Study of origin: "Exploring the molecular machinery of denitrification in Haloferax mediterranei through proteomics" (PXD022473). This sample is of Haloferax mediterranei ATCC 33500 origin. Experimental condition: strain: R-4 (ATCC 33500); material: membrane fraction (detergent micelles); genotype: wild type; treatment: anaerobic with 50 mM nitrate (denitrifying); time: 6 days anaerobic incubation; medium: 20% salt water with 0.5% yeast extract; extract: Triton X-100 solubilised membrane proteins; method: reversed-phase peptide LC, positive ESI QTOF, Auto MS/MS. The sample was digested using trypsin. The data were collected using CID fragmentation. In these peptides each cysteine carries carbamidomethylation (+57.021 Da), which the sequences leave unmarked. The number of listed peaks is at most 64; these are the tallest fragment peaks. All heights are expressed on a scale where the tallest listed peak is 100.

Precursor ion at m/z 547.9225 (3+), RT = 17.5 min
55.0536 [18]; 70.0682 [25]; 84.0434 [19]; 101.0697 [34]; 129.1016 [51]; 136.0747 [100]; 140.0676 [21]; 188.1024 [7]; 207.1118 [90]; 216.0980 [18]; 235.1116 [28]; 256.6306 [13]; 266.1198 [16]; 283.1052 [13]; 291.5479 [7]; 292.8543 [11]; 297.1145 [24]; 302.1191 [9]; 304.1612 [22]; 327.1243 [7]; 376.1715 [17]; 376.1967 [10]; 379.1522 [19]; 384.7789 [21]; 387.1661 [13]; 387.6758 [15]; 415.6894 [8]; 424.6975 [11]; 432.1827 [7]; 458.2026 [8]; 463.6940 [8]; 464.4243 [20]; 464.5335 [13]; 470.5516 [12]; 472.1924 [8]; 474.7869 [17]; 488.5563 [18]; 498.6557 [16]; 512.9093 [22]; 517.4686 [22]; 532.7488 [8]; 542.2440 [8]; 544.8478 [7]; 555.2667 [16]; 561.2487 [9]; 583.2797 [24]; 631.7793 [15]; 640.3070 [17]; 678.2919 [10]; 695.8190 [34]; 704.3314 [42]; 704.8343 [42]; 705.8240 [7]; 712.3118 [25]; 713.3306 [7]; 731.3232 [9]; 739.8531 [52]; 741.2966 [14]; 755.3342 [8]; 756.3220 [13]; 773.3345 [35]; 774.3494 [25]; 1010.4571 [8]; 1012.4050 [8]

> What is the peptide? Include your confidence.
YAQNTYKPEGGEER (prob. 0.99)

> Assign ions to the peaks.
m/z 304.1612: y2
m/z 773.3345: y7
m/z 532.7488: y9 2+
m/z 583.2797: y10 2+
m/z 640.3070: y11 2+
m/z 704.3314: y12 2+
m/z 739.8531: y13 2+
m/z 235.1116: b2
m/z 755.3342: y7-H2O
m/z 756.3220: y7-NH3
m/z 631.7793: y11-NH3 2+
m/z 695.8190: y12-NH3 2+
m/z 731.3232: y13-NH3 2+
m/z 207.1118: a2
m/z 542.2440: p-NH3 3+
m/z 188.1024: internal NT-CO
m/z 216.0980: internal NT
m/z 84.0434: imm(E-H2O)
m/z 101.0697: imm(Q)
m/z 136.0747: imm(Y)
m/z 704.8343: y12 2+ isotope

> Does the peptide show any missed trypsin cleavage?
Missed cleavages: none.

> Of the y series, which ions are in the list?
y2, y7, y9, y10, y11, y12 and y13.

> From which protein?
Dipeptide/oligopeptide/nickel ABC transporter periplasmic substrate-binding protein (C439_05115, M0J317), residues 97 to 110 (other genes whose proteins hold it: 1).

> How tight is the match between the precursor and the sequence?
The calculated m/z equals 547.9216; accordingly, the error equals +1.6 ppm.